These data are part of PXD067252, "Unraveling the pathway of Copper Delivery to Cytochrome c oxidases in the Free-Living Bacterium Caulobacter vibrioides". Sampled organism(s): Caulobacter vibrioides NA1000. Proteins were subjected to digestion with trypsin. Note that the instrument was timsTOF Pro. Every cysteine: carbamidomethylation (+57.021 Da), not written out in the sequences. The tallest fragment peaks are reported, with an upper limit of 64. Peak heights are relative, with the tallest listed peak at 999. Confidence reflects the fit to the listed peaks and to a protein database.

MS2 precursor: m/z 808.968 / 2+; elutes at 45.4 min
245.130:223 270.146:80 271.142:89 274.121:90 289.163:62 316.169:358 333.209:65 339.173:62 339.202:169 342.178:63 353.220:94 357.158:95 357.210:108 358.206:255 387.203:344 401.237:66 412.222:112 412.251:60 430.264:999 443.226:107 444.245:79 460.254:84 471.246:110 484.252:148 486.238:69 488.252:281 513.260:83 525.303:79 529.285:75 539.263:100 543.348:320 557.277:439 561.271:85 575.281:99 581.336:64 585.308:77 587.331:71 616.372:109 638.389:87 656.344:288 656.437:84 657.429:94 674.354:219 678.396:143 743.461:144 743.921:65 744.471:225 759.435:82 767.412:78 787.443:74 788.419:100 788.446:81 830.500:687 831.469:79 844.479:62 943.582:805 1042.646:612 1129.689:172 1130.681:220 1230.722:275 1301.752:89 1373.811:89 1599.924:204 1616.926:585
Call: LMAATSVLSSILPSVK 99%
PTMs: none
Theoretical neutral mass: 1615.9219 Da
Matched intensity: 67%
Bonds covered: 12 of 15
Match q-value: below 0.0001
From protein: Poly(A) polymerase/tRNA-nucleotidyltransferase (CCNA_00413, A0A0H3C6S6)
Protein positions: 229-244
Species: Caulobacter vibrioides
Neutral mass: 1615.921 Da
Order taken from the database: L1-M2, S14-K16
Assignments:
245.130  b2
274.121  internal MAA
316.169  b3
333.209  y3
387.203  b4
401.237  internal TSVL
412.251  y4-H2O
430.264  y4
460.254  a5
488.252  b5
543.348  y5
557.277  b6-H2O
575.281  b6
656.344  b7-H2O
656.437  y6
674.354  b7
678.396  y14-NH3++
743.461  y7
743.921  y15-NH3++
759.435  a8
787.443  b8
830.500  y8
943.582  y9
1042.646  y10
1129.689  y11
1230.722  y12
1301.752  y13
1616.926  prec